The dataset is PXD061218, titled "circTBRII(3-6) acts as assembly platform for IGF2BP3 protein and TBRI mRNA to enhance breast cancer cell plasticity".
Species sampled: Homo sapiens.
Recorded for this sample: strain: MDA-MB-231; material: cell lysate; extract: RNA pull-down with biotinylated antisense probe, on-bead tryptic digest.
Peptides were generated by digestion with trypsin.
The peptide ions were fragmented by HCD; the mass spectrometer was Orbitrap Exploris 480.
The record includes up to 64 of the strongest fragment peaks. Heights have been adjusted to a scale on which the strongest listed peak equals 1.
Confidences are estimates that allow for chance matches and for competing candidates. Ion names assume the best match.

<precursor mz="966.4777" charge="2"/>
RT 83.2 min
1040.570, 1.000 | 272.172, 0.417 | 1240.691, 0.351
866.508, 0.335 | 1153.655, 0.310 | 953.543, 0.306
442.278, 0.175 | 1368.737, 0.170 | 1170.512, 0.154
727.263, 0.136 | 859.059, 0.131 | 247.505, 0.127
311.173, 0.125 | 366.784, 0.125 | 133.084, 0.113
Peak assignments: y2 272.172, y4 442.278, y8 866.508, y9 953.543, y10 1040.570, y11 1153.655, y12 1240.691, y13 1368.737
Top hit: AGM[+15.9949]SSNQSISSPVLDAVPR
Certainty: very likely
Also possible: nothing close
Modifications: oxidation on M3; Chemical formula: C79H134N24O30S; Calculated monoisotopic mass: 1930.9418 Da; Explained intensity: 77%; Cleavages seen: 8 of 18; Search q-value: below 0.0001; Stretches of unproven order: A1-N6, P12-D15, A16-V17, P18-R19